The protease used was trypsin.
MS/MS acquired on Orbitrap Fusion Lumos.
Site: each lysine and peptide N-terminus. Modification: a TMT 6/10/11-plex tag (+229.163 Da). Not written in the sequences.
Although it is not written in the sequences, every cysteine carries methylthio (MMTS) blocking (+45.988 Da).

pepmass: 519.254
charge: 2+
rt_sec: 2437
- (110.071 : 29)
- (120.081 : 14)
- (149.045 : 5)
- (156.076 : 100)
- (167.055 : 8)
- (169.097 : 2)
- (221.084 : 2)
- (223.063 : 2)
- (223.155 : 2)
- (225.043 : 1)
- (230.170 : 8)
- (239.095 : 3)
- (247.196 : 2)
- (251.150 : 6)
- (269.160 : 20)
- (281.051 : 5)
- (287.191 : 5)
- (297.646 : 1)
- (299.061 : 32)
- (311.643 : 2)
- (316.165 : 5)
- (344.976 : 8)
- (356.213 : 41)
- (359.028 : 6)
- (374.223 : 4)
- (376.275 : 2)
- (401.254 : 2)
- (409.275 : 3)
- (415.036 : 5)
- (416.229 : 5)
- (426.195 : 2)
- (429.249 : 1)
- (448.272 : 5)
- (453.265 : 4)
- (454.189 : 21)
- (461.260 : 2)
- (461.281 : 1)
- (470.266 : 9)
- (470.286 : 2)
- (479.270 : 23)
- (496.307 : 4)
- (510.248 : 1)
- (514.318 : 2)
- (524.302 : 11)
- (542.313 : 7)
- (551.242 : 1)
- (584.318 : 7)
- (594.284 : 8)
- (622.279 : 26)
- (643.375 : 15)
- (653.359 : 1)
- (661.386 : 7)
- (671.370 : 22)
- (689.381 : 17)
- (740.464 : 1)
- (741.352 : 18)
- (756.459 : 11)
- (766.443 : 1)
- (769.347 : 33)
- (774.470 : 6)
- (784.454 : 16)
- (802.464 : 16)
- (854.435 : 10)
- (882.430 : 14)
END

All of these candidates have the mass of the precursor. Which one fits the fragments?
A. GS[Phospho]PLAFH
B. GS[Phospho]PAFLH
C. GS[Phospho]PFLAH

Best fit: B
b and y ions matched: 6 for A, 10 for B and 6 for C.

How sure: almost certain, 99%
Ion assignments:
| m/z | ion |
|---|---|
| 156.076 | y1 |
| 269.160 | y2 |
| 416.229 | y3 |
| 584.318 | y5 |
| 287.191 | b1 |
| 454.189 | b2 |
| 551.242 | b3 |
| 622.279 | b4 |
| 769.347 | b5 |
| 882.430 | b6 |
| 251.150 | y2-18 |
| 356.213 | b2-98 |
| 453.265 | b3-98 |
| 524.302 | b4-98 |
| 671.370 | b5-98 |
| 784.454 | b6-98 |
| 426.195 | a2 |
| 594.284 | a4 |
| 741.352 | a5 |
| 854.435 | a6 |
| 470.266 | precursor-98^2 |
| 510.248 | precursor-18^2 |
| 169.097 | internal PA |
| 316.165 | internal PAF |
| 429.249 | internal PAFL |
| 110.071 | immonium H |
| 120.081 | immonium F |
| 230.170 | cleaved tag |